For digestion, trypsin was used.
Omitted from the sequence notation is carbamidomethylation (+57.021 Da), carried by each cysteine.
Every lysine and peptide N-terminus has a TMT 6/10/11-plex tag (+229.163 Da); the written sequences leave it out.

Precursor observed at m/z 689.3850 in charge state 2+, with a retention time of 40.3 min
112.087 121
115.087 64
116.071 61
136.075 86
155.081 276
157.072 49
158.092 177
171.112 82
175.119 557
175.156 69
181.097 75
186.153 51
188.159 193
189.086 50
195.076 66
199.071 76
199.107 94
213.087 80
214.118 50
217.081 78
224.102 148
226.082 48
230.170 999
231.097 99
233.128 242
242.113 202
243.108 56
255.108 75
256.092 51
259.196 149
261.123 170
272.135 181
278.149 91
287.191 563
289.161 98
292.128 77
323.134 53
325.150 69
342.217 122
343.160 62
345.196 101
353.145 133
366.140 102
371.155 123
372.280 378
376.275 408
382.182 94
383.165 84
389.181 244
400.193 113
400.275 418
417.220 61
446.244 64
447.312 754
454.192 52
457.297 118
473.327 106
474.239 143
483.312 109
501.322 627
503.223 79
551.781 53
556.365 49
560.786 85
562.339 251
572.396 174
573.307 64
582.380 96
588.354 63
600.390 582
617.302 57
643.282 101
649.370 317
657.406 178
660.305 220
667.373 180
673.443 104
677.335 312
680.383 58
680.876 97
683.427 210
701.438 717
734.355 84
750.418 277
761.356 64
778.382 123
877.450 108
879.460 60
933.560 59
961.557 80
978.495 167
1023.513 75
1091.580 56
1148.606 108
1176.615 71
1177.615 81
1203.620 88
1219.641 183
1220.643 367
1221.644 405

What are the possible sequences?
GLTVTPYQNR, probability 99%

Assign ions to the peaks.
230.170 [cleaved tag]; 701.438 [b5]; 501.322 [b3]; 600.390 [b4]; 287.191 [b1]; 175.119 [y1]; 400.275 [b2]; 372.280 [a2]; 677.335 [y5]; 389.181 [int(PYQ)]; 660.305 [y5-NH3]; 683.427 [b5-H2O]; 272.135 [y2-NH3]; 158.092 [y1-NH3]; 572.396 [a4]; 978.495 [y8]; 259.196 [a1]; 778.382 [y6]; 112.087 [immonium R-NH3]; 400.193 [y3-NH3]; 483.312 [b3-H2O]; 877.450 [y7]; 473.327 [a3]; 673.443 [a5]; 289.161 [y2]; 680.876 [prec-NH3^2+]; 582.380 [b4-H2O]; 136.075 [immonium Y]; 961.557 [b7]; 503.223 [int(PYQN)]; 761.356 [y6-NH3]; 417.220 [y3]; 933.560 [a7]; 680.383 [prec-H2O^2+]; 1091.580 [y9]

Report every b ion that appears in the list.
b1, b2, b3, b4, b5 and b7.

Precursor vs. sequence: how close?
The m/z should be 689.3880 in theory, so the error is -4.4 ppm.

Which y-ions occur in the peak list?
y1, y2, y3, y5, y6, y7, y8 and y9.